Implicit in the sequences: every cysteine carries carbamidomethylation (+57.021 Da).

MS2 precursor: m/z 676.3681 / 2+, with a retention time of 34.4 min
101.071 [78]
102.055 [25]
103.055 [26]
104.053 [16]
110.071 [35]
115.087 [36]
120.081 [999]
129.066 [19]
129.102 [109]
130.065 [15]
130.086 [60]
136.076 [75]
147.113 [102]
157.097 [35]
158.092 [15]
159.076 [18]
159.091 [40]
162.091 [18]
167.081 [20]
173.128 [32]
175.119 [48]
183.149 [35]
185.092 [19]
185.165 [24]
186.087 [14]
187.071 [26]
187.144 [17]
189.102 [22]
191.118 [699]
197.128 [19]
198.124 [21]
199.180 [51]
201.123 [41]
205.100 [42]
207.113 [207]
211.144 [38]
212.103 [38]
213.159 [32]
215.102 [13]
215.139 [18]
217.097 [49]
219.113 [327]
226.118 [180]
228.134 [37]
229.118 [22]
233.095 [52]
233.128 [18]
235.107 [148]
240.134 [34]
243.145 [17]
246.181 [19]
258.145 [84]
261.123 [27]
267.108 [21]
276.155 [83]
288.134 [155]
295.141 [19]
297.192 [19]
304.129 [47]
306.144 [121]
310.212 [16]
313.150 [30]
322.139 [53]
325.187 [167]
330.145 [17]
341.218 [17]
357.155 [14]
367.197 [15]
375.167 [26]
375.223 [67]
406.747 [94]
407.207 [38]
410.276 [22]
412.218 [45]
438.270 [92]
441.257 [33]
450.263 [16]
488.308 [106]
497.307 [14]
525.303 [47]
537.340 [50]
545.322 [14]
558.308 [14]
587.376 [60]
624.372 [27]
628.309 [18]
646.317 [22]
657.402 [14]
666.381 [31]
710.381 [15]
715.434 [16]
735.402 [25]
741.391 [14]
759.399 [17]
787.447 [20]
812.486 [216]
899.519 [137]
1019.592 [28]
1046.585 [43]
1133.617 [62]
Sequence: AFSFSPQVLVEK
Match confidence: high, 99%
Modifications: none
Mass error: +2.4 ppm
Share of listed intensity explained: 79%
Bond coverage: 10 of 11
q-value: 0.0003
Explained peaks:
  101.071 imm(Q)
  102.055 imm(E)
  120.081 imm(F)
  129.102 y1-H2O
  130.086 y1-NH3
  147.113 y1
  157.097 internal SP-CO
  167.081 internal SP-H2O
  185.092 internal SP
  185.165 internal VL-CO
  191.118 a2
  198.124 internal PQ-CO
  201.123 internal VE-CO
  207.113 internal FS-CO
  213.159 internal VL
  217.097 internal FS-H2O
  219.113 b2
  226.118 internal PQ
  228.134 internal QV
  229.118 internal VE
  235.107 internal FS
  258.145 y2-H2O
  276.155 y2
  288.134 b3-H2O
  295.141 internal SPQ-H2O
  304.129 internal SFS-H2O
  306.144 b3
  313.150 internal SPQ
  322.139 internal SFS
  325.187 internal PQV
  341.218 internal QVL
  375.223 y3
  406.747 y7++
  412.218 internal SPQV
  438.270 internal PQVL
  441.257 y8-H2O++
  450.263 y8++
  488.308 y4
  537.340 internal PQVLV
  558.308 y10-H2O++
  587.376 y5
  666.381 internal PQVLVE
  715.434 y6
  812.486 y7
  899.519 y8
  1046.585 y9
  1133.617 y10

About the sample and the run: Digestion was done with trypsin. Setup: Q Exactive, HCD.